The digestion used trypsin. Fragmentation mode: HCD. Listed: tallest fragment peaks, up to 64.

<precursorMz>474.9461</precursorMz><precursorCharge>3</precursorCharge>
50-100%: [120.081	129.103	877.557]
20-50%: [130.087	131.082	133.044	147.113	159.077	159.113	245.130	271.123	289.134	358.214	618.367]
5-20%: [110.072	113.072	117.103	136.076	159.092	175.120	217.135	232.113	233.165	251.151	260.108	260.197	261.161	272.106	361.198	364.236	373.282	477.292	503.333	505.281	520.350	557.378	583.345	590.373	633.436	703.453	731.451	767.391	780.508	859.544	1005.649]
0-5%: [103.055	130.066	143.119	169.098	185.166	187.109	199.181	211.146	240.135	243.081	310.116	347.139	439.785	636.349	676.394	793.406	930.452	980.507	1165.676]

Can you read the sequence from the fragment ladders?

Precursor at m/z 474.9461 and 3+, hence neutral mass 1421.816 Da.

From a start of water plus a proton (19.018), the y ions read from the C-terminal end:
y1 147.113: +128.095 = K
y2 260.197: +113.084 = L/I
y3 373.282: +113.085 = L/I
y4 520.350: +147.068 = F
y5 633.436: +113.086 = L/I
y6 780.508: +147.072 = F
y7 877.557: +97.049 = P
y8 1005.649: +128.092 = K
y9 1165.676: +160.027 = C(+57.02)
Beyond the last y ion, up to the whole peptide (MH+): 257.15 = a mass that would fit E + K, or R + T

From these steps alone: <257.15>C(+57.02)KPFLFLLK. Leu and Ile weigh the same, so both are written L.

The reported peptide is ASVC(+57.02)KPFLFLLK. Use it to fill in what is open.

Gap 257.15 -> ASV (257.138)
Calculated mass 1421.810 Da; observed 1421.816 Da.

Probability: 99%
Assigned peaks:
- 147.113: y_1
- 260.197: y_2
- 373.282: y_3
- 520.350: y_4
- 633.436: y_5
- 780.508: y_6
- 877.557: y_7
- 1005.649: y_8
- 503.333: y_8++
- 1165.676: y_9
- 583.345: y_9++
- 676.394: y_11++
- 159.077: b_2
- 129.103: y_1-H2O
- 130.087: y_1-NH3
- 240.135: b_3-H2O
- 131.082: a_2
- 347.139: int SVC(+57.02)
- 358.214: int PFL
- 505.281: int PFLF
- 618.367: int PFLFL
- 731.451: int PFLFLL
- 120.081: immonium F
- 133.044: immonium C(cam)